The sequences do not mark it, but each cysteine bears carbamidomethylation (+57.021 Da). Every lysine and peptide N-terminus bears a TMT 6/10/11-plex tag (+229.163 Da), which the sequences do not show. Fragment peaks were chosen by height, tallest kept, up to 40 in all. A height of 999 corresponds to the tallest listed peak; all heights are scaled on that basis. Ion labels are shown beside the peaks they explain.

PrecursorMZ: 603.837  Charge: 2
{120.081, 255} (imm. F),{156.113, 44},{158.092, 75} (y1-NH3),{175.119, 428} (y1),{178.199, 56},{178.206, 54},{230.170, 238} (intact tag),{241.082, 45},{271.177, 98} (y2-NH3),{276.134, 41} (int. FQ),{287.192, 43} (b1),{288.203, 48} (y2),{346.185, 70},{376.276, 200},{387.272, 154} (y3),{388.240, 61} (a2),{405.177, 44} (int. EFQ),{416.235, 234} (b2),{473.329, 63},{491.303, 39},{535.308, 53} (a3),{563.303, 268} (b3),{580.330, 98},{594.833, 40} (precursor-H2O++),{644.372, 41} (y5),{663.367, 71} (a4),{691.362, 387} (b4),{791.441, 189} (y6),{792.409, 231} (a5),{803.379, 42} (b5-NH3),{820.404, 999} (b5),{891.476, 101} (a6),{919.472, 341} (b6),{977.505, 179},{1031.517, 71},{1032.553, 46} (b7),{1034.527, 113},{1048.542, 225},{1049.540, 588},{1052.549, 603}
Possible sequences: {"GEFQEVLR": "99%"}
Calculated mass: 1205.6607 Da
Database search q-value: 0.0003
Species: Mus musculus
Precursor neutral mass: 1205.659 Da

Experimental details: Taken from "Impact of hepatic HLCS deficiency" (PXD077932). The sample derives from Mus musculus. Recorded for this sample: run type: fraction series; material: liver; genotype: Hlcs floxed; time: 24 h fasted; tmt mix: eGFP-injected control and iCre-injected Hlcs liver knockout; fraction: 17. The protein sample was treated with trypsin for digestion. Spectra were recorded on Orbitrap Fusion Lumos using HCD fragmentation.